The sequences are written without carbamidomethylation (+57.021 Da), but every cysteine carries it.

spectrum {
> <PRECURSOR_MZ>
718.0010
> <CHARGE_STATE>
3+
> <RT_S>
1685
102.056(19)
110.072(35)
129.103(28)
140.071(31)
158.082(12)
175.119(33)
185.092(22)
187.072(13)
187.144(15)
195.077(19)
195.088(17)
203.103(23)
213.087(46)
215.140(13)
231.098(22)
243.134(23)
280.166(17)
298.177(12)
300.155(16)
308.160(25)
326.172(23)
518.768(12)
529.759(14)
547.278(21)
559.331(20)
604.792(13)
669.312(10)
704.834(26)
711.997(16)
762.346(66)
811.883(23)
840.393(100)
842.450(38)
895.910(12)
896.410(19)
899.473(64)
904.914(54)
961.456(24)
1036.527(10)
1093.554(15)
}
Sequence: ETIEGVDAEDGHGPGEQQKR
Certainty: 99%
Modified residues: none
Monoisotopic mass: 2150.9829 Da
Mass error: -0.8 ppm
Bonds covered: 14 of 19
Neutral mass: 2150.981 Da
Explained peaks: y1 at 175.119; y4 at 559.331; y4 2+ at 280.166; y7 at 842.450; y8 at 899.473; y9 at 1036.527; y9 2+ at 518.768; y10 at 1093.554; y10 2+ at 547.278; y11 2+ at 604.792; y12 2+ at 669.312; y13 2+ at 704.834; y14 2+ at 762.346; y15 2+ at 811.883; y16 2+ at 840.393; y17 2+ at 904.914; y18 2+ at 961.456; b2 at 231.098; y17-H2O 2+ at 895.910; b2-H2O at 213.087; b3-H2O at 326.172; a1 at 102.056; a2 at 203.103; parent-H2O 3+ at 711.997; int(EG) at 187.072; int(TI-CO) at 187.144; int(GH) at 195.088; int(TI) at 215.140; int(IE) at 243.134; int(IEG) at 300.155; H immonium at 110.072; y17-H2O 2+ isotope at 896.410

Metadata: The sample was sourced from Homo sapiens. Experimental condition: material: plasma; extract: strong anion exchange eluate, 1.6 M NaCl, chondroitinase ABC; method: Q Exactive, HCD. Spectra were acquired by HCD fragmentation.